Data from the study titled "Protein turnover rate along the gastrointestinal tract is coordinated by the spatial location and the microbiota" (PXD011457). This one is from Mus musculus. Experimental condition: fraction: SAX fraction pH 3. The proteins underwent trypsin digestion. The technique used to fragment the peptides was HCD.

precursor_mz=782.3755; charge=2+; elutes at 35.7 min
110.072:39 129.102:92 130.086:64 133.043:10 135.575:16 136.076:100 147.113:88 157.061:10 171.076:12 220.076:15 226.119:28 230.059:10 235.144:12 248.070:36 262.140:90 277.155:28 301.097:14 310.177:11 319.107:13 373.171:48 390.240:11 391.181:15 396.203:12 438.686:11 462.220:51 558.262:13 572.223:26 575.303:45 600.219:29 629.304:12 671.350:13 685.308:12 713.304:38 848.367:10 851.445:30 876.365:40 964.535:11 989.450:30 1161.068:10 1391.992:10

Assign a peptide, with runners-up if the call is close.
C(+57.02)SASGHLYILAEDK, 99%

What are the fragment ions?
147.113 is y1; 262.140 is y2; 391.181 is y3; 462.220 is y4; 575.303 is y5; 851.445 is y7; 964.535 is y8; 248.070 is b2; 319.107 is b3; 600.219 is b6; 713.304 is b7; 876.365 is b8; 438.686 is b8++; 989.450 is b9; 129.102 is y1-H2O; 130.086 is y1-NH3; 373.171 is y3-H2O; 230.059 is b2-H2O; 301.097 is b3-H2O; 133.043 is a1; 220.076 is a2; 572.223 is a6; 685.308 is a7; 848.367 is a8; 277.155 is int(LY); 390.240 is int(LYI); 110.072 is imm(H); 136.076 is imm(Y)

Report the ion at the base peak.
mz=136.076; ion=imm(Y); description=the immonium ion of tyrosine